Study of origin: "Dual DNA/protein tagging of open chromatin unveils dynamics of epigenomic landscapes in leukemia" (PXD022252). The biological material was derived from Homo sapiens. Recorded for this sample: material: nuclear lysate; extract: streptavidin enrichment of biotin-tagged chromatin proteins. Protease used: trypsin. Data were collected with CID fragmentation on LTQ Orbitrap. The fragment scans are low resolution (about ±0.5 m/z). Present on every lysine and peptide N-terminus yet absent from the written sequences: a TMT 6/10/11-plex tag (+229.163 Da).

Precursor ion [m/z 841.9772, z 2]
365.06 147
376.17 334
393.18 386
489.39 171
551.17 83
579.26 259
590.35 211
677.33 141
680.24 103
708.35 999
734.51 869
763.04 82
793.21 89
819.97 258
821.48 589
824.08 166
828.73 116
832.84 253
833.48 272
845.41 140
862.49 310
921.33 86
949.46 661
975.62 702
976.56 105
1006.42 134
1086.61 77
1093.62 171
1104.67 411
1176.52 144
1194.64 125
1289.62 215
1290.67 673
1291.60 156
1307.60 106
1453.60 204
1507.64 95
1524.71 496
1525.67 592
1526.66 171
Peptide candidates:
1. YWELQGSTLK	confident, 99%
Modified residues: only the fixed ones
Chemical formula: C73[13C]8H125N15[15N]2O21
Calculated monoisotopic mass: 1681.9445 Da
Precursor mass error: -2.8 ppm
Share of listed intensity explained: 75%
Observed mass: 1681.940 Da
Stretches of unproven order: none
Labelled peaks: y(1) at 376.17 | b(1) at 393.18 | y(2) at 489.39 | a(2) at 551.17 | b(2) at 579.26 | y(3) at 590.35 | y(4) at 677.33 | a(3) at 680.24 | b(3) at 708.35 | y(5) at 734.51 | b(4) at 821.48 | precursor-H2O++ at 832.84 | y(6)-NH3 at 845.41 | y(6) at 862.49 | b(5) at 949.46 | y(7) at 975.62 | y(7) isotope at 976.56 | b(6) at 1006.42 | y(8)-H2O at 1086.61 | b(7) at 1093.62 | y(8) at 1104.67 | b(8)-H2O at 1176.52 | b(8) at 1194.64 | b(9)-H2O at 1289.62 | y(9) at 1290.67 | y(9) isotope at 1291.60 | b(9) at 1307.60